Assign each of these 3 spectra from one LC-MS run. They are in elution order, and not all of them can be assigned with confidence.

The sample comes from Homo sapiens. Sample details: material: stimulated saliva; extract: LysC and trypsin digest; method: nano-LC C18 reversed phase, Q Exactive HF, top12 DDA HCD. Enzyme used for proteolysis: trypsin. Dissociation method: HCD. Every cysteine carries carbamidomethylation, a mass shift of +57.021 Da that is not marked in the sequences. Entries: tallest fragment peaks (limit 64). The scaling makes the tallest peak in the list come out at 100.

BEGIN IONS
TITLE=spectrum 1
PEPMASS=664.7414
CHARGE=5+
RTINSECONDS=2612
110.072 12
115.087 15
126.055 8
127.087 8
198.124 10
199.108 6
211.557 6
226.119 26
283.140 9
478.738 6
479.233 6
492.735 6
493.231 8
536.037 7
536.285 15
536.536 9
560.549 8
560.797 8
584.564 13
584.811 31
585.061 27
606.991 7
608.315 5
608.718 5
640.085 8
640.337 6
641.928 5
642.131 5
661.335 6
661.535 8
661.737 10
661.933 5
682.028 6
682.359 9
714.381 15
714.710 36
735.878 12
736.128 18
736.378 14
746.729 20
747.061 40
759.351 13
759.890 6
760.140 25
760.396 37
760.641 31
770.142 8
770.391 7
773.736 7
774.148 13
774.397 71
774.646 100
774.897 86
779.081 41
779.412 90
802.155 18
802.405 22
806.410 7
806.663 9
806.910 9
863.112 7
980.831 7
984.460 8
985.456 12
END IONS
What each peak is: 110.07 = H immonium; 198.12 = a2; 226.12 = b2; 283.14 = b3; 493.23 = b10 2+; 606.99 = y17 3+; 608.32 = y29 5+; 661.34 = precursor-NH3 5+; 661.54 = precursor-NH3 5+ isotope; 661.74 = precursor-NH3 5+ 2nd isotope; 661.93 = precursor-NH3 5+ 3rd isotope; 682.03 = y19 3+; 682.36 = y13-NH3 2+; 714.38 = y20 3+; 714.71 = y20 3+ isotope; 746.73 = y21 3+; 747.06 = y21 3+ isotope; 779.08 = y22 3+; 779.41 = y22 3+ isotope; 980.83 = y28 3+; 985.46 = b10
Suggested sequence: PQGPPQQ(+0.98)GGHPPPPQGRPQGPPQQGGHPRPPR [less likely]; alternatively PQGPPQ(+0.98)QGGHPPPPQGRPQGPPQQGGHPRPPR [less likely]; alternatively PQGPPQQGGHPPPPQGRPQ(+0.98)GPPQQGGHPRPPR [less likely]; alternatively PQGPPQQGGHPPPPQGRPQGPPQ(+0.98)QGGHPRPPR [less likely]
The site of the modification is ambiguous.

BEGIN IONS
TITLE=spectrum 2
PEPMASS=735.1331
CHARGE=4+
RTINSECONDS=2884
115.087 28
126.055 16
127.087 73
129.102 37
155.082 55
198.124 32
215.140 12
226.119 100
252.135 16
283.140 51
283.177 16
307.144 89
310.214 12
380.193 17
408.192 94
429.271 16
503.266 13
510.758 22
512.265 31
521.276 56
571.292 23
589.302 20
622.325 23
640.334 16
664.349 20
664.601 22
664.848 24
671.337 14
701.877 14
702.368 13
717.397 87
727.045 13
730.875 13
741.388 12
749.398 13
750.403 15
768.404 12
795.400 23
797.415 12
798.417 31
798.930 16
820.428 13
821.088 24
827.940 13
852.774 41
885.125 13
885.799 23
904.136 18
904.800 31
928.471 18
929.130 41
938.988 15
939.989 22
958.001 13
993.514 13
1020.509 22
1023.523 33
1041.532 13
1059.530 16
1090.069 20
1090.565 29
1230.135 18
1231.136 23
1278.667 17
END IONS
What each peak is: 129.10 = y1-H2O; 198.12 = a2; 226.12 = b2; 252.14 = GPP internal; 283.14 = b3; 283.18 = PGK internal; 380.19 = b4; 503.27 = y11-H2O 2+; 512.27 = y11 2+; 664.60 = y28 4+; 664.85 = y28 4+ isotope; 671.34 = b14 2+; 701.88 = y15 2+; 727.05 = y23 3+; 730.88 = precursor-NH3 4+; 741.39 = y8; 750.40 = y16 2+; 798.42 = y9; 798.93 = y17 2+; 821.09 = y26 3+; 885.80 = y28 3+; 904.80 = y29 3+; 939.99 = y20 2+; 958.00 = b20 2+; 1023.52 = y11; 1059.53 = b11; 1090.07 = y23 2+; 1090.57 = y23 2+ isotope; 1231.14 = y26 2+
Suggested sequence: PQGPPPQGGN(+0.98)KPQGPPPPGKPQGPPAQGGSK [more likely than not]; alternatively PQGPPPQ(+0.98)GGNKPQGPPPPGKPQGPPAQGGSK [less likely]
The site of the modification is ambiguous.
Organism: Homo sapiens

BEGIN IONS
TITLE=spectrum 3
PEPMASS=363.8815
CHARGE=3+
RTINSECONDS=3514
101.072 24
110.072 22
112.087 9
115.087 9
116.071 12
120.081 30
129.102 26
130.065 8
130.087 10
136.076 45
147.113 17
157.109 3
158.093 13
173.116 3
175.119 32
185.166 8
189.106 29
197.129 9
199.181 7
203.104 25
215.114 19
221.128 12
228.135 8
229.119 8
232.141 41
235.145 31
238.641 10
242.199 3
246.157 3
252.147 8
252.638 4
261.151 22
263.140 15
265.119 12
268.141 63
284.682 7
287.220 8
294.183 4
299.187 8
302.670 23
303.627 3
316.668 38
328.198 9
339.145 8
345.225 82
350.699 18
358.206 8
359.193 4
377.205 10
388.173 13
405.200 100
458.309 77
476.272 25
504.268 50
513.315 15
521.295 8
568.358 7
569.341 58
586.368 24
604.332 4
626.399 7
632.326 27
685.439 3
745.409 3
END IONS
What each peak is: 101.07 = Q immonium; 110.07 = H immonium; 112.09 = R-NH3 immonium; 157.11 = y1-H2O; 158.09 = y1-NH3; 173.12 = y3 2+; 175.12 = y1; 203.10 = b3 2+; 215.11 = y2-NH3; 228.14 = VQ internal; 232.14 = y2; 252.64 = b4 2+; 268.14 = b2; 316.67 = b5 2+; 328.20 = y3-NH3; 345.23 = y3; 358.21 = precursor-NH3 3+; 377.21 = a3; 388.17 = b3-NH3; 405.20 = b3; 458.31 = y4; 476.27 = a4; 504.27 = b4; 521.30 = RHVQ internal; 569.34 = y5-NH3; 586.37 = y5; 604.33 = a5; 632.33 = b5; 685.44 = y6; 745.41 = b6
Suggested sequence: (-17.03)-QRHVQLLGR [almost certain]
Explained intensity: 64%